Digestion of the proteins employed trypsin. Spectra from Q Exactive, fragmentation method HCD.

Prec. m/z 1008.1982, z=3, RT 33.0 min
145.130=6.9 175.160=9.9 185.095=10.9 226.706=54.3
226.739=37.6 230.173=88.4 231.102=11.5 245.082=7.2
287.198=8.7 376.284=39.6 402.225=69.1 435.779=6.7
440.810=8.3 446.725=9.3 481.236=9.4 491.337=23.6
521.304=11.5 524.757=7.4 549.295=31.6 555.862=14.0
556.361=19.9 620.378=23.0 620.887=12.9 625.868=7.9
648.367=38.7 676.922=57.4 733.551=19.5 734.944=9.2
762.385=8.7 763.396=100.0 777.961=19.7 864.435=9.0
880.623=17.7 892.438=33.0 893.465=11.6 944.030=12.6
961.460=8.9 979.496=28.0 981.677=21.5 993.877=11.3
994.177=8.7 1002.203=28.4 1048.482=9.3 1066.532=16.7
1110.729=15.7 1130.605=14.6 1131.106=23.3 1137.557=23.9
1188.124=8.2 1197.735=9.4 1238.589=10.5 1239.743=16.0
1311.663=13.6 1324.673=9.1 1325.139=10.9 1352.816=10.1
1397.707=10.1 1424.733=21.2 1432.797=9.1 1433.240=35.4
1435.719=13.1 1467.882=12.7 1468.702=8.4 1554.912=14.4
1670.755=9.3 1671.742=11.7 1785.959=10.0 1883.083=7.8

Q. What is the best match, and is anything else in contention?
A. (tmt)-GDFVDESSATTESDLEETFK(tmt)K(tmt)
Confidence in the match: secure
Competing matches: none

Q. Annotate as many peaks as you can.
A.
- 763.40: b5
- 230.17: intact tag
- 402.23: b2
- 676.92: y7(2+)
- 376.28: y1
- 648.37: b4
- 892.44: b6
- 549.30: b3
- 1002.20: precursor-H2O(3+)
- 979.50: b7
- 1137.56: b9
- 491.34: y4(2+)
- 1131.11: y16(2+) 13C
- 620.38: y6(2+)
- 981.68: y4
- 777.96: y9(2+)
- 733.55: y2
- 880.62: y3
- 1066.53: b8
- 1239.74: y6
- 1110.73: y5
- 1130.61: y16(2+)
- 1554.91: y9
- 555.86: y5(2+)
- 620.89: y6(2+) 13C
- 1467.88: y8
- 1671.74: b14 13C
- 521.30: a3
- 231.10: TE internal
- 1238.59: b10
- 1352.82: y7
- 1670.76: b14
- 1048.48: b8-H2O
- 961.46: b7-H2O
- 287.20: b1
- 1468.70: b12
- 440.81: y3(2+)
- 1188.12: y17(2+)
- 245.08: DE internal